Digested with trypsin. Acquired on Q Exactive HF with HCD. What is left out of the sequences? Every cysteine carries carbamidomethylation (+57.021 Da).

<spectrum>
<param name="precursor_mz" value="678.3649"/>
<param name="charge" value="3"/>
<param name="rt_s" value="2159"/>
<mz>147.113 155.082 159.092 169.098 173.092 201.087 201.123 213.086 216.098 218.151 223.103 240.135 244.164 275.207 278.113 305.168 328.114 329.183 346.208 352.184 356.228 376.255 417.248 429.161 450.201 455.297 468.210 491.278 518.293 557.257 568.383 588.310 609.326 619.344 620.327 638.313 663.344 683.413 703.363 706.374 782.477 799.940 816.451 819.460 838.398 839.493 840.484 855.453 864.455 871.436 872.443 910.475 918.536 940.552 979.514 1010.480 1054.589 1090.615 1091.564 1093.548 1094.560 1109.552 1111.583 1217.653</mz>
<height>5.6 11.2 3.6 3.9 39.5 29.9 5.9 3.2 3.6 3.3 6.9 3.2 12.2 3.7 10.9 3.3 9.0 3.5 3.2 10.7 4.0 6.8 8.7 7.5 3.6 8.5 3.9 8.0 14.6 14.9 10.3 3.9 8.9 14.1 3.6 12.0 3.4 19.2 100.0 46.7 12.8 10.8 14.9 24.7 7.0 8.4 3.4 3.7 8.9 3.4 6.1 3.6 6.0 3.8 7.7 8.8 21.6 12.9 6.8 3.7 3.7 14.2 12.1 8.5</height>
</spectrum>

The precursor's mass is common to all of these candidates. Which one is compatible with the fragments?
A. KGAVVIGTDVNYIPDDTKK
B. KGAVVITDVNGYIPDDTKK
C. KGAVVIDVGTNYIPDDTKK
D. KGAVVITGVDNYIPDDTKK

The answer is KGAVVIDVGTNYIPDDTKK, option C.

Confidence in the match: near certain
Peak assignments: [(147.113, "y1"), (275.207, "y2"), (376.255, "y3"), (491.278, "y4"), (703.363, "y6"), (352.184, "y6^2"), (816.451, "y7"), (979.514, "y8"), (1093.548, "y9"), (356.228, "b4"), (455.297, "b5"), (568.383, "b6"), (683.413, "b7"), (782.477, "b8"), (839.493, "b9"), (940.552, "b10"), (1054.589, "b11"), (1217.653, "b12"), (609.326, "b12^2"), (588.310, "y5-H2O"), (169.098, "b2-NH3"), (240.135, "b3-NH3"), (871.436, "b17-NH3^2"), (213.086, "internal-PD"), (216.098, "internal-TN"), (278.113, "internal-NY"), (328.114, "internal-PDD"), (429.161, "internal-PDDT"), (557.257, "internal-PDDTK"), (1094.560, "y9 M+1")]